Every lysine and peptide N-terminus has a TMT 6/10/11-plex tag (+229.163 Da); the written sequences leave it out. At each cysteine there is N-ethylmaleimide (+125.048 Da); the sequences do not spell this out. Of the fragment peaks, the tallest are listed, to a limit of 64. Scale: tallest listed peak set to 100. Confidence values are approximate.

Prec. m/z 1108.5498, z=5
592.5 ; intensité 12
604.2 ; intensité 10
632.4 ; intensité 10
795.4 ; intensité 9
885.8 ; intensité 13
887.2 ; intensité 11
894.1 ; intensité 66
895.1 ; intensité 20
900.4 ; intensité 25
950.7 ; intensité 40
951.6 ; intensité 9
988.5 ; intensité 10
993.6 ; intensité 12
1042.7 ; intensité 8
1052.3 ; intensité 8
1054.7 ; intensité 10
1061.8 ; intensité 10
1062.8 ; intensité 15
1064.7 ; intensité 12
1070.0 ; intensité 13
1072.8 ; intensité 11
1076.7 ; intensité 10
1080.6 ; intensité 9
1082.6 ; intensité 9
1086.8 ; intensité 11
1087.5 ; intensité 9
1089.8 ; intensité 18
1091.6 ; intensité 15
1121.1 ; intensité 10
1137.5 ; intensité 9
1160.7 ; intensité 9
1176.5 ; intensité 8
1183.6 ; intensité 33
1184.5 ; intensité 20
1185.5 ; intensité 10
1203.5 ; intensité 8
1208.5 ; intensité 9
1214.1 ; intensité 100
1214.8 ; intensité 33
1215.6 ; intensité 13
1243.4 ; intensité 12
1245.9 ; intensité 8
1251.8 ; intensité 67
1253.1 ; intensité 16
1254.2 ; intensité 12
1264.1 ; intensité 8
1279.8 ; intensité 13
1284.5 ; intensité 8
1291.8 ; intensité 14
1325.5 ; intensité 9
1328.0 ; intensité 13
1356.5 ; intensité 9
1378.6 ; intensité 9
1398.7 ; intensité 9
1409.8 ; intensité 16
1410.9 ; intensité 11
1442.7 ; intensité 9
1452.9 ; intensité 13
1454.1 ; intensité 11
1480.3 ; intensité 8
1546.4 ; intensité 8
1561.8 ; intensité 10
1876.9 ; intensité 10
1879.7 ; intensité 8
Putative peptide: MATVYPEPQNKEEFVSSQMYSTNYDQILPDCYPWPAEVQK (prob. 90%)
Formula: C242[13C]12H376N53[15N]3O76S3
Bond coverage: 10 of 39
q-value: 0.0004
Species: Mus musculus
Neutral mass: 5537.713 Da
Residues whose order the peaks leave open: M1-V4, P6-E13, F14-M19, S21-I27, P29-Y32, P35-K40
Identified fragments:
592.5,y(8)++
632.4,b(4)+
795.4,b(5)+
894.1,y(12)++
900.4,y(6)+
950.7,y(13)++
988.5,b(13)++
1086.8,y(7)+
1183.6,y(8)+
1184.5,y(8)+ 13C
1409.8,b(20)++
1442.7,y(21)++
1876.9,b(28)++

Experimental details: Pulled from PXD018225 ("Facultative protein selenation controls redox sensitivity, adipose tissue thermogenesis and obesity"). Organism of origin: Mus musculus. Digestion was done with trypsin. Mass spectrometer: LTQ Orbitrap Velos. Fragmentation method: CID. Fragment m/z values are accurate only to about 0.5.